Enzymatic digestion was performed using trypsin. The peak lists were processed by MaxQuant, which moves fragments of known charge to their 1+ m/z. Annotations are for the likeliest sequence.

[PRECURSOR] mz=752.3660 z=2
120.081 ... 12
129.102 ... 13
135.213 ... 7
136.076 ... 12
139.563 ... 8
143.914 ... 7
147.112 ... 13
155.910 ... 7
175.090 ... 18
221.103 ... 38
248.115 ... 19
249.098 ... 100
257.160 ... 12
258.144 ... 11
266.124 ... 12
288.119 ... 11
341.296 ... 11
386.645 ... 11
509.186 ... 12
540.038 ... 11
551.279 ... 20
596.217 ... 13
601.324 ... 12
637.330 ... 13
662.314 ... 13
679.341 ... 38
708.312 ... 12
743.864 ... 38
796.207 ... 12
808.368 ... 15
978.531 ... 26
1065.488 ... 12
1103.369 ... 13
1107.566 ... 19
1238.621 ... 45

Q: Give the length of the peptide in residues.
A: A total of 12 residues.

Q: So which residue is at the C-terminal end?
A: The residue is lysine (K).

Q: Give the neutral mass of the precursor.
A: Using (m/z − 1.00728) × 2, the mass is 1502.717 Da.

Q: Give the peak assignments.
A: immonium F (120.08), y1-H2O (129.10), y1 (147.11), b2-H2O (248.12), b2-NH3 (249.10), y2-H2O (257.16), y2-NH3 (258.14), b2 (266.12), b4-NH3 (509.19), y4 (551.28), b5-NH3 (596.22), y5-NH3 (662.31), y5 (679.34), b6-H2O (708.31), p-NH3^2+ (743.86), b7-NH3 (808.37), y8 (978.53), y9 (1107.57), y10 (1238.62)

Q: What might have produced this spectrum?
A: QHMESLVQEFQK, 0.99

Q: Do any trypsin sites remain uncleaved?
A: No, none.

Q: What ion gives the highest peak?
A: At m/z 249.098: b2-NH3, corresponding to the first 2 residues (QH), charge 1+ after loss of ammonia.

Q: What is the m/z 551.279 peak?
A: m/z 551.279 corresponds to y4, i.e. the last 4 residues (EFQK), charge 1+.